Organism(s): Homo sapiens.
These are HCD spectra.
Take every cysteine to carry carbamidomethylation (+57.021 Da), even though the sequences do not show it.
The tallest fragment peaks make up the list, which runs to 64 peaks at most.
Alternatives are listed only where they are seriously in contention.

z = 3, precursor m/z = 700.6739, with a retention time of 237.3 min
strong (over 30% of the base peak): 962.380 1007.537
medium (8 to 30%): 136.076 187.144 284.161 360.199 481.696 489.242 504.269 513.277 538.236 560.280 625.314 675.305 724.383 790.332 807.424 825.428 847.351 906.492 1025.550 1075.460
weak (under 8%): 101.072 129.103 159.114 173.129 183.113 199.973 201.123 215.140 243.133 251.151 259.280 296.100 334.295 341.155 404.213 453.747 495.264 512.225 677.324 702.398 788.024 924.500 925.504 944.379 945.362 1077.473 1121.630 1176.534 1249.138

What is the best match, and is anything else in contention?
CTIHIVTVTIN[Deamidated]GDDAENAR 99%

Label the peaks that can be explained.
173.129  int VT-CO
183.113  int VT-H2O
187.144  int TI-CO
201.123  int VT
215.140  int TI
251.151  int IH
360.199  y3
404.213  b7-H2O++
453.747  b8-H2O++
481.696  y9++
489.242  y4
504.269  b9-H2O++
512.225  b4
513.277  b9++
538.236  y10++
560.280  y5
625.314  b5
675.305  y6
724.383  b6
790.332  y7
807.424  b7-H2O
825.428  b7
847.351  y8
906.492  b8-H2O
924.500  b8
944.379  y9-H2O
945.362  y9-NH3
962.380  y9
1007.537  b9-H2O
1025.550  b9
1075.460  y10

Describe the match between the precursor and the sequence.
The mass error is +2.2 ppm, as the calculated m/z is 700.6724.

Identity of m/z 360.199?
You are looking at y3 at m/z 360.199, which corresponds to the last 3 residues (NAR), charge 1+.